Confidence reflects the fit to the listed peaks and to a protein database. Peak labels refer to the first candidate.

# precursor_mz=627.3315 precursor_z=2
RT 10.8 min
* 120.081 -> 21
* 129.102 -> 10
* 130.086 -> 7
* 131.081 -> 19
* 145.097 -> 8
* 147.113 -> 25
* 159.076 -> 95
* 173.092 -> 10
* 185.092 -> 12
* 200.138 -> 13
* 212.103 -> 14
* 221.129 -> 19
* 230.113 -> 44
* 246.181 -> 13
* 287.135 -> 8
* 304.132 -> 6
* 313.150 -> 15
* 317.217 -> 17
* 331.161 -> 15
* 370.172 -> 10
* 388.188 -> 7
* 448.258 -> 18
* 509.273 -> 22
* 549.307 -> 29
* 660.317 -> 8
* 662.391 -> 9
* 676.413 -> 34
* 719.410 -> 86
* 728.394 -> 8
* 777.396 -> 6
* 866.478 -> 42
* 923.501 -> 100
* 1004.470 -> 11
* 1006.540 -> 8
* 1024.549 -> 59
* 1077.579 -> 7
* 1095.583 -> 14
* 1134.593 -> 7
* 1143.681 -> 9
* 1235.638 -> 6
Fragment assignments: 147.113 [y1], 246.181 [y2], 317.217 [y3], 448.258 [y4], 549.307 [y5], 662.391 [y6], 719.410 [y7], 866.478 [y8], 923.501 [y9], 1024.549 [y10], 1095.583 [y11], 159.076 [b2], 230.113 [b3], 331.161 [b4], 129.102 [y1-H2O], 130.086 [y1-NH3], 1006.540 [y10-H2O], 1077.579 [y11-H2O], 1134.593 [y12-H2O], 212.103 [b3-H2O], 313.150 [b4-H2O], 370.172 [b5-H2O], 131.081 [a2], 145.097 [internal AT-CO], 173.092 [internal AT], 287.135 [internal GATG], 304.132 [internal TMA], 120.081 [immonium F]
Shortlist:
  TGATGFGLTMAVK, probability 0.99
Chemical formula: C55H92N14O17S; Theoretical neutral mass: 1252.6486 Da; Mass error: -0.1 ppm; Explained intensity: 82%; Order taken from the database: T1-G2

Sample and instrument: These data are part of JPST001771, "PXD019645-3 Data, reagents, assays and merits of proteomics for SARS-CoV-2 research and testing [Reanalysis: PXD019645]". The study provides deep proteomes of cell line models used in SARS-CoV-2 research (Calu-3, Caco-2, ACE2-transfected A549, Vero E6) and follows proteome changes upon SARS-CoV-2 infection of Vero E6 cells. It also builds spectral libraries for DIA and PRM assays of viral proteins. Recorded for this sample: material: cells. enzyme=trypsin. Analysis was carried out on Orbitrap Fusion Lumos.